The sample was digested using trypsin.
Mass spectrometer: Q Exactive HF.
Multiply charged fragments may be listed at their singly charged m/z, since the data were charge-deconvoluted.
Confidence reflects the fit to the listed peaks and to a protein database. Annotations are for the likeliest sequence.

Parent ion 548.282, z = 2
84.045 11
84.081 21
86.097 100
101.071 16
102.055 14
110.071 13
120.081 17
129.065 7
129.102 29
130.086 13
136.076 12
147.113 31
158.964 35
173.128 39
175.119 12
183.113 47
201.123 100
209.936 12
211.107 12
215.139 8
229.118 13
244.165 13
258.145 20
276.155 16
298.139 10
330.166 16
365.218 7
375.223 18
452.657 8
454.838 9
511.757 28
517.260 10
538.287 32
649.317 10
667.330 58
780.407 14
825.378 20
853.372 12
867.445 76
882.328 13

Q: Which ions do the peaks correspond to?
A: y1 +K (147.113), y2 +E (276.155), y3 +V (375.223), y4 +Y (538.287), y5 +E (667.330), y6 +L (780.407), y7 +S (867.445), b2 +EV (229.118), y1-H2O (129.102), y1-NH3 (130.086), y2-H2O (258.145), y5-H2O (649.317), b2-H2O (211.107), b3-H2O (298.139), a1 (102.055), a2 (201.123), internal SLE (330.166), imm(E-H2O) (84.045), imm(K-NH3) (84.081), imm(L/I) (86.097), imm(Y) (136.076)

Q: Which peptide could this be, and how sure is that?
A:
* EVSLEYVEK (very strong, 99%)

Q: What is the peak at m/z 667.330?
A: Ion y5 is the peak at m/z 667.330: the last 5 residues (EYVEK), charge 1+.

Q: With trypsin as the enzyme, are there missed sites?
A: Count: 0.

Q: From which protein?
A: Putative Mg-chelatase subunit (NVIE_008220, A0A060HIB4), residues 434 to 442.

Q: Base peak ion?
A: The peak at m/z 86.097 is the ion imm(L/I), which here means the immonium ion of leucine or isoleucine.